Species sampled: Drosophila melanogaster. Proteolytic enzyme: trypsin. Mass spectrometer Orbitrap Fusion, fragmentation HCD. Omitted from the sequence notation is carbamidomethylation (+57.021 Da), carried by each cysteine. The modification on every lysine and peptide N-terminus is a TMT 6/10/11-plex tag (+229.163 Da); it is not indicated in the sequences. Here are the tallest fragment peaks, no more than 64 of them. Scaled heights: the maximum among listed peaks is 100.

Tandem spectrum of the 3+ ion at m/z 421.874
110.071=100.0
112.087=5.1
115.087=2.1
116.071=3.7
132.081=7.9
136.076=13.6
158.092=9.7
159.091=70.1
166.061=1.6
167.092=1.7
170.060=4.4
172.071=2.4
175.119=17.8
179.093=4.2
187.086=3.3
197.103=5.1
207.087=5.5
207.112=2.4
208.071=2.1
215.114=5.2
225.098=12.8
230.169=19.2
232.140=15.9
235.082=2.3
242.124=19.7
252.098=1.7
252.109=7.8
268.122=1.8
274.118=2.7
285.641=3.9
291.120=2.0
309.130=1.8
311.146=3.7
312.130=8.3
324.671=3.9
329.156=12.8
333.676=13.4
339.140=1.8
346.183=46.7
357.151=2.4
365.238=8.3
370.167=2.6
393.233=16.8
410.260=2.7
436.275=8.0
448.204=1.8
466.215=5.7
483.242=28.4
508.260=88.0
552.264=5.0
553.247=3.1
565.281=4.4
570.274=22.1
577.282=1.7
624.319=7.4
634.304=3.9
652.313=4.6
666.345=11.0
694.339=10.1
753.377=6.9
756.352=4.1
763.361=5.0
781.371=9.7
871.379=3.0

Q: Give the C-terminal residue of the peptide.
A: R (arginine).

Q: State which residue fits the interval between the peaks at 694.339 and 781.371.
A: The residue mass of serine (S) is 87.032, which matches the gap of 87.032.

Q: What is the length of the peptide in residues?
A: Length: 8 residues.

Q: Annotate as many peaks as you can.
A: 110.071 [immonium H] | 112.087 [immonium R-NH3] | 136.076 [immonium Y] | 158.092 [y1-NH3] | 159.091 [immonium W] | 172.071 [int NG] | 175.119 [y1] | 197.103 [int SH-CO] | 207.087 [int SH-H2O] | 215.114 [y2-NH3] | 225.098 [int SH] | 230.169 [intact tag] | 232.140 [y2] | 242.124 [y4(2+)] | 252.109 [int HN] | 274.118 [int WS] | 285.641 [y5(2+)] | 309.130 [int HNG] | 329.156 [y3-NH3] | 339.140 [int SHN] | 346.183 [y3] | 365.238 [a1] | 370.167 [y6-NH3(2+)] | 393.233 [b1] | 466.215 [y4-NH3] | 483.242 [y4] | 508.260 [b2] | 552.264 [y5-H2O] | 553.247 [y5-NH3] | 570.274 [y5] | 666.345 [a3] | 694.339 [b3] | 753.377 [a4] | 756.352 [y6] | 763.361 [b4-H2O] | 781.371 [b4] | 871.379 [y7]

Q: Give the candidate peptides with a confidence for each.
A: {"YDWSHNGR": "99%"}

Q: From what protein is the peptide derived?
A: Terribly reduced optic lobes, isoform BD (trol, A0ACD4DAU3), residues 2917 to 2924.